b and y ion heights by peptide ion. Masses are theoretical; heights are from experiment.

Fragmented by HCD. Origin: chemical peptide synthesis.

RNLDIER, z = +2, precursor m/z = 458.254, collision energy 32
<peaks>
175.119 [71.0] [y1+]
271.151 [4.0] [b2+]
384.235 [4.0] [b3+]
417.246 [63.0] [y3+]
499.262 [100.0] [b4+]
532.273 [8.0] [y4+]
612.346 [20.0] [b5+]
645.357 [11.0] [y5+]
741.389 [35.0] [b6+]
759.400 [37.0] [y6+]
</peaks>

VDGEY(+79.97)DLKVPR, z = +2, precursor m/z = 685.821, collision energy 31
<peaks>
175.119 [8.0] [y1+]
215.103 [9.0] [b2+]
272.124 [5.0] [b3+]
272.172 [73.0] [y2+]
371.240 [35.0] [y3+]
401.167 [4.0] [b4+]
485.742 [14.0] [y7++]
499.335 [22.0] [y4+]
550.263 [8.0] [y8++]
578.774 [100.0] [y9++]
612.419 [20.0] [y5+]
636.287 [72.0] [y10++]
644.196 [3.0] [b5+]
727.446 [15.0] [y6+]
759.223 [7.0] [b6+]
872.307 [5.0] [b7+]
970.476 [21.0] [y7+]
1000.402 [7.0] [b8+]
1099.471 [13.0] [b9+]
1156.540 [18.0] [y9+]
1271.567 [8.0] [y10+]
</peaks>

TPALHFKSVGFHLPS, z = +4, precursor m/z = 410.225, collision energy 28
<peaks>
106.050 [8.0] [y1+]
199.108 [7.0] [b2+]
203.103 [100.0] [y2+]
260.648 [1.0] [b5++]
270.145 [6.0] [b3+]
316.187 [5.0] [y3+]
383.229 [3.0] [b4+]
441.572 [19.0] [b12+++]
453.246 [1.0] [y4+]
479.266 [3.0] [b13+++]
480.598 [1.0] [y13+++]
512.949 [12.0] [y14+++]
520.288 [3.0] [b5+]
559.803 [2.0] [y10++]
593.324 [10.0] [b11++]
628.333 [3.0] [y11++]
657.336 [4.0] [y6+]
661.854 [19.0] [b12++]
667.356 [2.0] [b6+]
684.875 [1.0] [y12++]
720.393 [2.0] [y13++]
843.436 [2.0] [y8+]
</peaks>

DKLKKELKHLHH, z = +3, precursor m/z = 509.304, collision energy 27
<peaks>
156.077 [71.4] [y1+]
392.732 [28.6] [y6++]
492.316 [28.6] [b8++]
543.279 [14.3] [y4+]
585.349 [14.3] [y9++]
641.891 [57.1] [y10++]
685.917 [100.0] [b11++]
</peaks>

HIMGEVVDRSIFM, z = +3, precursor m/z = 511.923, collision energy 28
<peaks>
150.058 [78.0] [y1+]
251.150 [39.0] [b2+]
297.127 [40.0] [y2+]
382.191 [6.0] [b3+]
434.223 [4.0] [y7++]
439.212 [4.0] [b4+]
519.263 [4.0] [b9++]
562.779 [58.0] [b10++]
568.255 [32.0] [b5+]
619.322 [100.0] [b11++]
653.344 [4.0] [y5+]
667.323 [26.0] [b6+]
692.856 [81.0] [b12++]
768.371 [34.0] [y6+]
867.439 [24.0] [y7+]
966.508 [2.0] [y8+]
1124.552 [2.0] [b10+]
1237.636 [3.0] [b11+]
</peaks>

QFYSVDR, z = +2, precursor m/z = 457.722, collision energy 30
<peaks>
175.119 [30.0] [y1+]
276.134 [5.0] [b2+]
290.146 [18.0] [y2+]
320.158 [7.0] [y5++]
389.214 [26.0] [y3+]
476.246 [100.0] [y4+]
639.310 [100.0] [y5+]
740.325 [1.0] [b6+]
786.378 [11.0] [y6+]
</peaks>